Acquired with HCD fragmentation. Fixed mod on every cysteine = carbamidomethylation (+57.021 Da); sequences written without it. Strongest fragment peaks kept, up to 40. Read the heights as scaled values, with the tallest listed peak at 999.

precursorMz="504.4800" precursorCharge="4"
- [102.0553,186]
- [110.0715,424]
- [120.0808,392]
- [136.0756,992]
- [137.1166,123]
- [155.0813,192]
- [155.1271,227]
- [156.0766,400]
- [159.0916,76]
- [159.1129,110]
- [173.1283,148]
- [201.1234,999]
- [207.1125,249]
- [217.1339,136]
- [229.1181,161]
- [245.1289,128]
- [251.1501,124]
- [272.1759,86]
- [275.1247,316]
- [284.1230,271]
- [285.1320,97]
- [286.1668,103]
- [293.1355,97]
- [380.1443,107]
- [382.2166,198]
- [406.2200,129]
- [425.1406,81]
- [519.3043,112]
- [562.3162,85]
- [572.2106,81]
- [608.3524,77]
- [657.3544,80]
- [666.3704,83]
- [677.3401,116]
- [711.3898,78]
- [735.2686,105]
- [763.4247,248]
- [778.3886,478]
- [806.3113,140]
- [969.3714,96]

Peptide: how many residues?
Peptide length = 17 residues.

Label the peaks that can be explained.
156.0766 -> y1 | 293.1355 -> y2 | 406.2200 -> y3 | 136.0756 -> y3^3 | 519.3043 -> y4 | 666.3704 -> y5 | 763.4247 -> y6 | 382.2166 -> y6^2 | 806.3113 -> b7 | 969.3714 -> b8 | 275.1247 -> y2-H2O | 207.1125 -> a2 | 155.0813 -> int(PG) | 217.1339 -> int(PF-CO) | 245.1289 -> int(PF) | 251.1501 -> int(LH) | 284.1230 -> int(PGE) | 285.1320 -> int(FH) | 425.1406 -> int(HN[Deamidated]GD) | 608.3524 -> int(PFILH) | 102.0553 -> imm. E | 110.0715 -> imm. H | 120.0808 -> imm. F

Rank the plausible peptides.
AYFHN[Deamidated]GDYPGEPFILHH
Probability: 0.90

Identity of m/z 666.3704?
The peak at m/z 666.3704 belongs to y5, i.e. the last 5 residues (FILHH), charge 1+.

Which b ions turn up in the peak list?
b7 and b8.